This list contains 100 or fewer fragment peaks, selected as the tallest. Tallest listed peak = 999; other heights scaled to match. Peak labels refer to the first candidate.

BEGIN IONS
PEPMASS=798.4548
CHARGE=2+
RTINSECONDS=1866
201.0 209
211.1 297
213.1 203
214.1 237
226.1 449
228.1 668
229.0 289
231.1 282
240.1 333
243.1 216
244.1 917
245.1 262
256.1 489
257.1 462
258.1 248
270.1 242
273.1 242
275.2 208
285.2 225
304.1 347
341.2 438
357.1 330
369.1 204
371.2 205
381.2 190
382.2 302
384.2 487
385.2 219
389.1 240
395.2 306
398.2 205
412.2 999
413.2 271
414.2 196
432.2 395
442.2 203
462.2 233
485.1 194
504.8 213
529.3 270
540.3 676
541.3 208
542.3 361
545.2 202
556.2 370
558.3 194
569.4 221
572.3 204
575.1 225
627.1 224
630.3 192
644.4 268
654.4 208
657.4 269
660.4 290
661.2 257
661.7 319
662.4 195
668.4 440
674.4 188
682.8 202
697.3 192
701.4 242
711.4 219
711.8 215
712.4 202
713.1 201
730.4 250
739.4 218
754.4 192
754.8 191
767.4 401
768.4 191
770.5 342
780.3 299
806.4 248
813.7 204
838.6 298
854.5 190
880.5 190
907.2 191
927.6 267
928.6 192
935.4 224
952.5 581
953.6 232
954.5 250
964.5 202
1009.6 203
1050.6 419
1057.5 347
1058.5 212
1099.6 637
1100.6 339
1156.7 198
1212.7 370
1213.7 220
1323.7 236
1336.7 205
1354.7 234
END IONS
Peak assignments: a3 at 228.1 | b3 at 256.1 | y2 at 275.2 | b4 at 384.2 | y3 at 412.2 | y3 isotope at 413.2 | y4 at 540.3 | y4 isotope at 541.3 | b6 at 644.4 | y5 at 668.4 | y6 at 767.4 | y6 isotope at 768.4 | y7 at 838.6 | y8 at 952.5 | y8 isotope at 953.6 | y9 at 1099.6 | y9 isotope at 1100.6 | a11 at 1156.7 | y10 at 1212.7 | y10 isotope at 1213.7 | y11-NH3 at 1323.7
Proposed peptides: {"GVVQLFNAVQKHQK": "99%"}
Modifications: none; Error: +0.4 ppm; Intensity explained: 29%; Bonds covered: 10 of 13; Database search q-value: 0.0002; From protein: RRP15-like protein (RRP15, Q9Y3B9); Position in protein: 169-182; Species: Homo sapiens; Neutral mass: 1594.895 Da; Order taken from the database: G1-V3, Q13-K14

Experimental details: Source species: Homo sapiens. The sample: strain: HEK293A; material: cells; genotype: co-transfected NTD-RRP1B and CTD-PP1g split TurboID; treatment: biotin labeling; time: 4 h biotin labeling; extract: streptavidin affinity purification, on-bead digestion. Digest: trypsin. Instrument: LTQ Orbitrap (fragmentation by HCD). Fragment tolerance: 0.5 m/z.